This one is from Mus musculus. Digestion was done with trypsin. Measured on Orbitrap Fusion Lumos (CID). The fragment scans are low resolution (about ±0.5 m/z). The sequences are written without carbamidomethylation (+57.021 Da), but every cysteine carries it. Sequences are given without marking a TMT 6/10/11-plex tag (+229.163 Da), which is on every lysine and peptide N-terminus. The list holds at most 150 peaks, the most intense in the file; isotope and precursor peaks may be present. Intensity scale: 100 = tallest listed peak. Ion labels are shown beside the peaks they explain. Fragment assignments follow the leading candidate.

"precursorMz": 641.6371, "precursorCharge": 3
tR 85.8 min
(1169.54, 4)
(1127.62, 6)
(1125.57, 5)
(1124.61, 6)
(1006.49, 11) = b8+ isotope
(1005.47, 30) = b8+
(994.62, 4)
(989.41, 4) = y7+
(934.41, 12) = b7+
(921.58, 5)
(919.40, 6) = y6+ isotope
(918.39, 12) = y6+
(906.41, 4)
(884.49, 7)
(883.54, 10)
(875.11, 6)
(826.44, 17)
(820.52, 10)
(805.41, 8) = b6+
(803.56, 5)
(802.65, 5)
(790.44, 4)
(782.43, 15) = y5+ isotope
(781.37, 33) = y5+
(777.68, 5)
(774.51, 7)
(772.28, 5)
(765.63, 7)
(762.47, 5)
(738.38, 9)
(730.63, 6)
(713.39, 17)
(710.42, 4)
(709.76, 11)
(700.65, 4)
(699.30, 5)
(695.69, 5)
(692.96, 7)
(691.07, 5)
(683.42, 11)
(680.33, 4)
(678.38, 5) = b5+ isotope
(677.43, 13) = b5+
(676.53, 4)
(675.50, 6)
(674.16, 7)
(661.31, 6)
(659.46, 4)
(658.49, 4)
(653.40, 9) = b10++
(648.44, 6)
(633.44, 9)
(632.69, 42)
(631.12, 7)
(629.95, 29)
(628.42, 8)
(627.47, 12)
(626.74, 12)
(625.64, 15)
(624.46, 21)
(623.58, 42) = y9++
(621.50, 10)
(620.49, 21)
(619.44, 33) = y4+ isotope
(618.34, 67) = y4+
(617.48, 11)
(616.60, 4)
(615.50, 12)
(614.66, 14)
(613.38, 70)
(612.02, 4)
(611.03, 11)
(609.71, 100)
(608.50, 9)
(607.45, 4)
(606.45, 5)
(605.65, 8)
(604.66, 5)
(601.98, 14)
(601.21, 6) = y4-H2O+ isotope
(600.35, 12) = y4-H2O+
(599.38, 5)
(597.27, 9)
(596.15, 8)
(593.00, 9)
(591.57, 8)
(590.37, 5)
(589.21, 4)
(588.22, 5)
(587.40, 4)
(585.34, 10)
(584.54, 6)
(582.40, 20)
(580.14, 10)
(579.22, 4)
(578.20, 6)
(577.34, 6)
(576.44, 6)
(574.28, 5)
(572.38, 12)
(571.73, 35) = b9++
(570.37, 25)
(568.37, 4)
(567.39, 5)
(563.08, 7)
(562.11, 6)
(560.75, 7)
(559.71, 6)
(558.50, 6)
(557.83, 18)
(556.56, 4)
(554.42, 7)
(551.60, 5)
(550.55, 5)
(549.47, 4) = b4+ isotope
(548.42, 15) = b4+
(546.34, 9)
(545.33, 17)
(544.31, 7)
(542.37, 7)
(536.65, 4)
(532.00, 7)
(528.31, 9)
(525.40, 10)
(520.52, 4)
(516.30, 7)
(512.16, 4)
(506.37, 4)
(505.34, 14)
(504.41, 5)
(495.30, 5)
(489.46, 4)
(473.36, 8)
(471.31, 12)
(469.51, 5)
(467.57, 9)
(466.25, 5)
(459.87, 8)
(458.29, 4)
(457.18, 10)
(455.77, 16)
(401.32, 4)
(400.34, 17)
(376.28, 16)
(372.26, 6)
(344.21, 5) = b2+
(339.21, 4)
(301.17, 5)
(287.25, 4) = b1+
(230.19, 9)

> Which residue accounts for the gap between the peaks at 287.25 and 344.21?
Gap 56.96: glycine (G), residue mass 57.02.

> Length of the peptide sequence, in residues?
Its length is 14 residues.

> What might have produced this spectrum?
GGGFEQEAHYPQW(diox)R 90%

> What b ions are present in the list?
b1, b2, b4, b5, b6, b7, b8, b9 and b10.

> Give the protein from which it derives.
Myotubularin-related protein 9 (Mtmr9, Q9Z2D0), residues 249 to 262.